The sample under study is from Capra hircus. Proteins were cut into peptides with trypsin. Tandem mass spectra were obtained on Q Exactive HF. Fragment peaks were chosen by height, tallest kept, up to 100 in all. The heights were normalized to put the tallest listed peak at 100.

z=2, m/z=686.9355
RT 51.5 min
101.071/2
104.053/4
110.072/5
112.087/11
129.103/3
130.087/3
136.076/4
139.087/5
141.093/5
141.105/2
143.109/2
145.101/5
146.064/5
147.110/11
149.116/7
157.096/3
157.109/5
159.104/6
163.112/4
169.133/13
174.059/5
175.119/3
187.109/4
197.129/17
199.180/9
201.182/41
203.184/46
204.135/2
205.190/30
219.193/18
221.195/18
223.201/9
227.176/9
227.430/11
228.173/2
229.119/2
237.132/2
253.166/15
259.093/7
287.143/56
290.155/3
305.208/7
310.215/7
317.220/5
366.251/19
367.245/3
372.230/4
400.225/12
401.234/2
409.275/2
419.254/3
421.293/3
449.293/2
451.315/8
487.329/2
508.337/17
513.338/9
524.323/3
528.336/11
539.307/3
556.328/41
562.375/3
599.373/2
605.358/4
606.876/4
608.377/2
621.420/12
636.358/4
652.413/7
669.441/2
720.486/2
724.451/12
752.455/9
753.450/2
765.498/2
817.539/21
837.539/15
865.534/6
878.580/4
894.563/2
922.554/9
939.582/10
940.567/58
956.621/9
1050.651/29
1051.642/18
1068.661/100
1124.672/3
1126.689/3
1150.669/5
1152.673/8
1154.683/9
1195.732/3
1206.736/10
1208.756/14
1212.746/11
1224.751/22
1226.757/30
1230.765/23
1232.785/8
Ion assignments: y1 (451.315); y2 (508.337); y3 (621.420); y4 (720.486); y5 (817.539); y5++ (409.275); y6++ (487.329); b1 (174.059); b2 (287.143); b3 (400.225); b4 (556.328); b6 (752.455); b7 (865.534); b8 (922.554); y6-NH3 (956.621); b4-NH3 (539.307); b5-NH3 (636.358); a1 (146.064); a3 (372.230); a4 (528.336); a6 (724.451); a7 (837.539); a8 (894.563); internal-PVI (310.215); internal-LRP (367.245); imm(M) (104.053); imm(R-NH3) (112.087)
Rank 1: [Acetyl]-MLLRPVIGK[iTRAQ8plex], 99%
Modifications: acetylation on the N-terminus and an iTRAQ 8-plex tag on K9 | Monoisotopic mass: 1371.8579 Da | Precursor error: -1.0 ppm | Bonds covered: 8 of 8 | Neutral mass: 1371.856 Da | Order not fixed by the main ion series: none